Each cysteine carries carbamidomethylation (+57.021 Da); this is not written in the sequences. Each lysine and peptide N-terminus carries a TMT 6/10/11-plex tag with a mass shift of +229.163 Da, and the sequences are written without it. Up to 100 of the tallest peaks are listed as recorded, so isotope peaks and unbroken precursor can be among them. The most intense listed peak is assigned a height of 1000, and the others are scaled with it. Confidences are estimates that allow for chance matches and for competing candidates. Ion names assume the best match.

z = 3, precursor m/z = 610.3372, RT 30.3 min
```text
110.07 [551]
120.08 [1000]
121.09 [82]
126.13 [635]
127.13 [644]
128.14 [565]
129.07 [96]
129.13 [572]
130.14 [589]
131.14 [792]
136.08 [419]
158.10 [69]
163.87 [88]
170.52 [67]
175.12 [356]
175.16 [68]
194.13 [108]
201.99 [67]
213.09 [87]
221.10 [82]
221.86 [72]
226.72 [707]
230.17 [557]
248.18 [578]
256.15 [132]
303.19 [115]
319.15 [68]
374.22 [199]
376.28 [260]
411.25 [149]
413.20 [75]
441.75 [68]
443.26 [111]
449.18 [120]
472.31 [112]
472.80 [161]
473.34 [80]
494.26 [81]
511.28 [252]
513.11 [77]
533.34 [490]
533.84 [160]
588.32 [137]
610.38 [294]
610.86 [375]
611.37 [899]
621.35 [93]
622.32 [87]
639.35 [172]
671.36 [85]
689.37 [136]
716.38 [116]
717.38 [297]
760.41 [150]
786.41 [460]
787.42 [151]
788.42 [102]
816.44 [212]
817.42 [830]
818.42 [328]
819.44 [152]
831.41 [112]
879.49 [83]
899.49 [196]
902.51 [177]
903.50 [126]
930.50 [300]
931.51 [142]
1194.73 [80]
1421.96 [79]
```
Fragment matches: 175.12 = y1 +R, 303.19 = y3 +GA, 374.22 = y4 +A, 511.28 = y5 +H, 256.15 = y5 2+, 639.35 = y6 +Q, 786.41 = y7 +F, 899.49 = y8 +I, 621.35 = y12 2+, 689.37 = b4, 760.41 = b5 +A, 817.42 = b6 +G, 930.50 = b7 +L, 158.10 = y1-NH3, 494.26 = y5-NH3, 622.32 = y6-NH3, 441.75 = y8-NH3 2+, 671.36 = b4-H2O, 819.44 = b14-NH3 2+, 902.51 = a7, 129.07 = int(AG), 413.20 = int(FQH), 110.07 = immonium H, 120.08 = immonium F, 230.17 = cleaved tag, 126.13 = tag reporter, 127.13 = tag reporter, 128.14 = tag reporter, 129.13 = tag reporter, 130.14 = tag reporter, 131.14 = tag reporter, 121.09 = immonium F isotope, 787.42 = y7 isotope, 788.42 = y7 2nd isotope, 818.42 = b6 isotope, 903.50 = a7 isotope, 931.51 = b7 isotope
Candidate peptides: {"WN[Deamidated]GTAGLIFQHAGAR": "95%"}
PTMs: deamidation on N2; Explained intensity: 62%; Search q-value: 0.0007; Precursor neutral mass: 1827.990 Da; Stretches of unproven order: W1-G3, G13-A14

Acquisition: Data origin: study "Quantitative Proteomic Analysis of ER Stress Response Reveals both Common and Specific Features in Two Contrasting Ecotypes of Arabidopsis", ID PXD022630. organism=Arabidopsis thaliana. Sample details: material: whole seedlings. Protease: trypsin. Instrument: Q Exactive; fragmentation: HCD.